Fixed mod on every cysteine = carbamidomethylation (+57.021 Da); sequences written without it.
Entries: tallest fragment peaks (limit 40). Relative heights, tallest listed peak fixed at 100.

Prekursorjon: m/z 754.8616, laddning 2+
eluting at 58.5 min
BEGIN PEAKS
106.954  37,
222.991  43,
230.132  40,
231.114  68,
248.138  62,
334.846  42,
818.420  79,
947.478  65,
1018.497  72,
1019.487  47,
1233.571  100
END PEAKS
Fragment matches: 818.420: y7, 947.478: y8, 1018.497: y9, 1233.571: y11, 248.138: a2
Putative IDs:
1) QFSQAEMAELQAR - fairly high, 90%
Mods: none
Calculated monoisotopic mass: 1507.7089 Da
Precursor mass error: -0.2 ppm
Protein match: Cell division protein DivIVA (divIVA, A0A0H2UR19)
Position in protein: 203-215
Organism: Streptococcus pneumoniae
Precursor neutral mass: 1507.709 Da

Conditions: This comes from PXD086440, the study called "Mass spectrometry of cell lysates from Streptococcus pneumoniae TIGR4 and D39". Species listed for the study: Streptococcus pneumoniae TIGR4 and Streptococcus pneumoniae D39. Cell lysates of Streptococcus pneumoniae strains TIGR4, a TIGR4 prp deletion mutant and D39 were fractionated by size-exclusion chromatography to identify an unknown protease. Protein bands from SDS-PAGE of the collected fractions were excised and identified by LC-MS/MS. Proteolytic enzyme: trypsin. The peptides were measured on Q Exactive HF.